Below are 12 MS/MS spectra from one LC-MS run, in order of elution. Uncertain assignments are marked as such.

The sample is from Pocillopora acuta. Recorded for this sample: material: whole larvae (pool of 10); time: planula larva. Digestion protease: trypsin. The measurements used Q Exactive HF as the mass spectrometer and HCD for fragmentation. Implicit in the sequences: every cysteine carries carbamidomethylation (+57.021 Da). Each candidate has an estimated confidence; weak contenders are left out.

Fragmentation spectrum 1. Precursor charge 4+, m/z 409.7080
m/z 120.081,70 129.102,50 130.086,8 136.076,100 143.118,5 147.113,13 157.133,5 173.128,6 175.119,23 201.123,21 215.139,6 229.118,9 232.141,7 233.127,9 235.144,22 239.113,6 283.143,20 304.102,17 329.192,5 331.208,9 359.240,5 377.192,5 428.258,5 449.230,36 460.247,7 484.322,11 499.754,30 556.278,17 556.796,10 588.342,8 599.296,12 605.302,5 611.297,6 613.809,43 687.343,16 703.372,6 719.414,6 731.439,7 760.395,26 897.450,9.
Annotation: none
Assignment: not identified

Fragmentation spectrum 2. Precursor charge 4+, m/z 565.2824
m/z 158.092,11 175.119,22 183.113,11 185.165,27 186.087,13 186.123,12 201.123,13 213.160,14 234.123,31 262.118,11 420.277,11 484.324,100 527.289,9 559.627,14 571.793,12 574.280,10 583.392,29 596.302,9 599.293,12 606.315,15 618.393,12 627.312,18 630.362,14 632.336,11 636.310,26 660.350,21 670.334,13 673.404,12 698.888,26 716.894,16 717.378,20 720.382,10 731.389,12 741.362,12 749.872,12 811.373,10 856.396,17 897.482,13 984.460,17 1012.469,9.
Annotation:
175.119: y1
673.404: y6
897.482: y8
571.793: y10^2+
636.310: y11^2+
749.872: y13^2+
213.160: b2
158.092: y1-NH3
484.324: y4-NH3
627.312: y11-H2O^2+
741.362: b7-H2O
856.396: b8-NH3
185.165: a2
Assignment: VIEVNGM[+15.9949]NIENMSHGDVVKR with an M+1 precursor
Assignment confidence: probable, 85%
Other candidates: VIEVN[+0.9840]GM[+15.9949]NIENMSHGDVVKR (outside chance, 5%)

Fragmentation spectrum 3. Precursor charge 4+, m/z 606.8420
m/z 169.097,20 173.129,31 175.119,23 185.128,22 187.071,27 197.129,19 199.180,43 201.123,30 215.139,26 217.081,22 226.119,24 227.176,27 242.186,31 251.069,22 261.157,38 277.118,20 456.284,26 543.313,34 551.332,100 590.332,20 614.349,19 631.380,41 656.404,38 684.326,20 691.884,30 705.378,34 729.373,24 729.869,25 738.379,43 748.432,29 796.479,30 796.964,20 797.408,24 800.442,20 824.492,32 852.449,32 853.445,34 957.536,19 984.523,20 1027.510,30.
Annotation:
261.157: y2
631.380: y6
800.442: y14^2+
201.123: b2
543.313: b5
656.404: b6
824.492: b8
614.349: y6-NH3
173.129: a2
456.284: KDVL internal
Assignment: TVKDVLPALENNKEQISGLINK with an M+1 precursor
Assignment confidence: probable, 85%
Other candidates: anything else (outside chance, 15%)

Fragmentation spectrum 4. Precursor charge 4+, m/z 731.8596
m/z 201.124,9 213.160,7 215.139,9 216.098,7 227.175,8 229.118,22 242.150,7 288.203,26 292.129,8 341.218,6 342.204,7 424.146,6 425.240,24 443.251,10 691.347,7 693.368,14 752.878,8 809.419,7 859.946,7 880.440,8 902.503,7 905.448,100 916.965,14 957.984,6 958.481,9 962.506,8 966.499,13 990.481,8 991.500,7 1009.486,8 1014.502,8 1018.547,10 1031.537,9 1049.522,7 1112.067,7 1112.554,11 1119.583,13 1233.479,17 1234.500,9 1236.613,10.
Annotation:
288.203: y2
902.503: y7
1031.537: y8
752.878: y12^2+
809.419: y13^2+
859.946: y14^2+
916.965: y15^2+
966.499: y16^2+
1112.067: y18^2+
1014.502: y8-NH3
957.984: y16-NH3^2+
216.098: a2
958.481: y16-NH3^2+ 13C
Assignment: ENSELQYQVNTLTEDKEELEKDIR with an M+1 precursor
Assignment confidence: favoured, 80%
Other candidates: EN[+0.9840]SELQYQVNTLTEDKEELEKDIR (outside chance, 5%); anything else (outside chance, 15%)

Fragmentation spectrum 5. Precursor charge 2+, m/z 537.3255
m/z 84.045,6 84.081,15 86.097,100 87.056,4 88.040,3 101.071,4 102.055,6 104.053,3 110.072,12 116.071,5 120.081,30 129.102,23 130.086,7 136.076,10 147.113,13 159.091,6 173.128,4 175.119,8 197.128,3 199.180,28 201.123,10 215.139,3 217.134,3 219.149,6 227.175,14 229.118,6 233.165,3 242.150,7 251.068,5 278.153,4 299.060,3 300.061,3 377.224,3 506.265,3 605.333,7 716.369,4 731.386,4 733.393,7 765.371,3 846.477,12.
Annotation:
147.113: y1
278.153: y2
377.224: y3
506.265: y4
605.333: y5
733.393: y6
846.477: y7
227.175: b2
129.102: y1-H2O
130.086: y1-NH3
716.369: y6-NH3
199.180: a2
201.123: VE-CO internal
229.118: VE internal
242.150: LQ internal
84.045: imm(E-H2O)
84.081: imm(K-NH3)
86.097: imm(L/I)
101.071: imm(Q)
102.055: imm(E)
104.053: imm(M)
Assignment: LLLQVEVMK with an M+1 precursor
Assignment confidence: secure, 99%

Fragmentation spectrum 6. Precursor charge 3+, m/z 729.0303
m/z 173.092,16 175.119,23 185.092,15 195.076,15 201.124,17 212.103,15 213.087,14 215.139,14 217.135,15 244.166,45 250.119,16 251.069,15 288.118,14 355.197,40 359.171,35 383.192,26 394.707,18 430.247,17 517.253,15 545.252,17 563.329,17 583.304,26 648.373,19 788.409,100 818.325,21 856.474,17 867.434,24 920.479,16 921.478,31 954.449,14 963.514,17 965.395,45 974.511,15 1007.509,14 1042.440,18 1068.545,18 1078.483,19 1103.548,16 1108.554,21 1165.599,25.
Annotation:
244.166: y2
430.247: y3
788.409: y6
394.707: y6^2+
974.511: y8
1103.548: y9
288.118: b3
213.087: b2-H2O
383.192: b4-H2O
359.171: PNF internal
545.252: PNFW internal
Assignment: ETGILYM[+15.9949]KEESVPNFWPK with an M+1 precursor
Assignment confidence: probable, 90%

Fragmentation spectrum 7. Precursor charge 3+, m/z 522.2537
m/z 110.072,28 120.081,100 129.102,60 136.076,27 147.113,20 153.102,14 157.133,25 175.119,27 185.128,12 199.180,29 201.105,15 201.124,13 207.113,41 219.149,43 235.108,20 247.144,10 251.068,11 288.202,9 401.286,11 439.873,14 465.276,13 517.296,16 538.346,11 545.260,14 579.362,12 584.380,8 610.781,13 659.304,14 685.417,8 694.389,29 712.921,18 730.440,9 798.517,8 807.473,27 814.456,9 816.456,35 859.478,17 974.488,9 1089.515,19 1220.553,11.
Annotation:
175.119: y1
288.202: y2
401.286: y3
538.346: y4
685.417: y5
814.456: y6
974.488: y7
1089.515: y8
545.260: y8^2+
1220.553: y9
610.781: y9^2+
659.304: y10^2+
439.873: y10^3+
247.144: b2
219.149: a2
110.072: imm(H)
120.081: imm(F)
Assignment: VFPMDCEFHLLR with an M+1 precursor
Assignment confidence: secure, 99%

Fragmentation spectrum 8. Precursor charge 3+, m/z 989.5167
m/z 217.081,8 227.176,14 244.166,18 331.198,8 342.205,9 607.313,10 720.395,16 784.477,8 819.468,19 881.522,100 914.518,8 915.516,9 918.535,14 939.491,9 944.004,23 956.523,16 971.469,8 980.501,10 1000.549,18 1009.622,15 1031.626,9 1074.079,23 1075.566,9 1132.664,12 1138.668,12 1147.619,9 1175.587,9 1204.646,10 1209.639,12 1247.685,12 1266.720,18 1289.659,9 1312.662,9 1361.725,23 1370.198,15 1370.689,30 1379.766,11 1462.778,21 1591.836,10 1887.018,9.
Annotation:
784.477: y7
881.522: y8
1009.622: y9
1138.668: y10
1266.720: y11
1887.018: y16
944.004: y16^2+
1000.549: y17^2+
1074.079: y18^2+
1147.619: y19^2+
1204.646: y20^2+
1312.662: y22^2+
1370.198: y23^2+
227.176: b2
342.205: b3
217.081: DT internal
1370.689: y23^2+ 13C
Assignment: LIDTDNFFIYENTIQEKPPQGIITR with an M+1 precursor
Assignment confidence: secure, 99%

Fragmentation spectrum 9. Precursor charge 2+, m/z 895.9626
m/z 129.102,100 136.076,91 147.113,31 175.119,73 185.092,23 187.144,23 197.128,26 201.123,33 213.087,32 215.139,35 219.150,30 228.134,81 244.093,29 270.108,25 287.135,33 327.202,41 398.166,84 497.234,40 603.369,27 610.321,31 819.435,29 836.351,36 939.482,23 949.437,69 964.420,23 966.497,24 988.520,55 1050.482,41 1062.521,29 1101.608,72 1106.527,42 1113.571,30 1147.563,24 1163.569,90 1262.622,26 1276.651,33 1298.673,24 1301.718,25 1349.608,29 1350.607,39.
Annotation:
175.119: y1
1147.563: y10
1349.608: y12
228.134: b2
327.202: b3
287.135: y2-NH3
1350.607: y12 13C
Assignment: INVLSDALNSICNAER with an M+2 precursor
Assignment confidence: uncertain, 50%
Other candidates: INVLSDALNSICN[+0.9840]AER with an M+1 precursor (outside chance, 5%); anything else (uncertain, 45%)

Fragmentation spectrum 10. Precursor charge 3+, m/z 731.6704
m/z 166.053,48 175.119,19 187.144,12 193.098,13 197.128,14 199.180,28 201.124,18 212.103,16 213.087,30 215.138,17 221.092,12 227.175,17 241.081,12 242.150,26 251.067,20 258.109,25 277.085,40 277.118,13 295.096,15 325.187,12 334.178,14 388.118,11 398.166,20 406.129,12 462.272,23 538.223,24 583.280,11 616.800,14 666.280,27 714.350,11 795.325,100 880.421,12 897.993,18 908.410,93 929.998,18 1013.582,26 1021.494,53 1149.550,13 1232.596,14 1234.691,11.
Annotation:
166.053: y1
295.096: y2
538.223: b5
666.280: b6
795.325: b7
398.166: b7^2+
908.410: b8
1021.494: b9
1149.550: b10
277.085: y2-H2O
406.129: y3-H2O
1232.596: b11-H2O
616.800: b11-H2O^2+
187.144: TI-CO internal
197.128: TI-H2O internal
199.180: LI-CO internal
215.138: TI internal
227.175: LI internal
242.150: IQ internal
258.109: EQ internal
277.118: EF internal
Assignment: HAEAEQELIQTIQEFEEM[+15.9949] with an M+2 precursor
Assignment confidence: probable, 90%

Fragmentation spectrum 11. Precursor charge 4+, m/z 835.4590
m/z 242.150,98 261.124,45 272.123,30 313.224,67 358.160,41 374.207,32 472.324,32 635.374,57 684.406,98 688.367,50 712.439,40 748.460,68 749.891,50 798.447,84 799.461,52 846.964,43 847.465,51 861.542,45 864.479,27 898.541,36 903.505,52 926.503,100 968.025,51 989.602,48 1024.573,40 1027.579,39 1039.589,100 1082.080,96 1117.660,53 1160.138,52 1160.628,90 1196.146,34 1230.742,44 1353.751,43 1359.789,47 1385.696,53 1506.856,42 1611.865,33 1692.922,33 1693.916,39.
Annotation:
472.324: y4
684.406: y6
798.447: y7
926.503: y8
1039.589: y9
1353.751: y12
712.439: b7
799.461: b8
898.541: b9
1027.579: b10
1385.696: b13
749.891: b14^2+
1611.865: b15
358.160: VEE internal
374.207: IPY internal
688.367: PYITNV internal
Assignment: KGQVLSVSVEEDNIIPYITNVLQNPDLALR with an M+1 precursor
Assignment confidence: probable, 90%

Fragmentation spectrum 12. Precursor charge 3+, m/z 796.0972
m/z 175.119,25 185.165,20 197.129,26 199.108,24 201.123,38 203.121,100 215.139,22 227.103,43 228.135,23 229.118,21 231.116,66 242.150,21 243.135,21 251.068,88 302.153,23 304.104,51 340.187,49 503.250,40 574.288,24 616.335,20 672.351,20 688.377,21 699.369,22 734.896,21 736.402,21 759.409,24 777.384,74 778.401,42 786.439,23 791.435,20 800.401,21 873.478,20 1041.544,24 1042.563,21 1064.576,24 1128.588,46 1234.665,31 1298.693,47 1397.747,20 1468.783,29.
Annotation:
672.351: y6
800.401: y7
1041.544: y10
1128.588: y11
1298.693: y13
1397.747: y14
699.369: y14^2+
1468.783: y15
734.896: y15^2+
791.435: y16^2+
1042.563: y20^2+
231.116: b2
302.153: b3
736.402: y7-CH4SO
1064.576: y11-CH4SO
203.121: a2
228.135: AVG internal
242.150: GAI internal
340.187: PEL internal
503.250: PELY internal
Assignment: MVAPELYIAVGISGAIQHLAGM[+15.9949]K with an M+1 precursor
Assignment confidence: probable, 85%
Other candidates: anything else (outside chance, 15%)